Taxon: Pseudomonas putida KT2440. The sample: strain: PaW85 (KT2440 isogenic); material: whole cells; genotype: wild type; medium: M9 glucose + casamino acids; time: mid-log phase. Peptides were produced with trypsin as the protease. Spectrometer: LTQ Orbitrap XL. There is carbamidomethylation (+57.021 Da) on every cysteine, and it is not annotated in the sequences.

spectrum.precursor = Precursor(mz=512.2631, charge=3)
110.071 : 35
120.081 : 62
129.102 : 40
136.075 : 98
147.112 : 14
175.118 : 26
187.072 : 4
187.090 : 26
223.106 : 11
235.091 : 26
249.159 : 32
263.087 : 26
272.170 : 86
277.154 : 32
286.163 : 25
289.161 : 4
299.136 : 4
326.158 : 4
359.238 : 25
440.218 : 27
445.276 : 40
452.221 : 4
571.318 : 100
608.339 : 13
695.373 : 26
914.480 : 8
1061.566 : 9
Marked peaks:
| m/z | ion |
|---|---|
| 129.102 | y1-H2O |
| 136.075 | Imm-Y |
| 147.112 | y1 |
| 249.159 | a2 |
| 277.154 | b2 |
| 440.218 | b3 |
| 445.276 | y4 |
| 608.339 | y5 |
| 695.373 | y6 |
Proposed peptide: IYYLTGESYAQVK (confident, 99%)
Modifications: none
Formula: C72H107N15O22
Theoretical neutral mass: 1533.7715 Da
Share of listed intensity explained: 40%
Backbone bonds with an ion: 6 of 12
Neutral mass: 1533.767 Da
Residues the ladder does not order: I1-Y2, L4-E7, A10-V12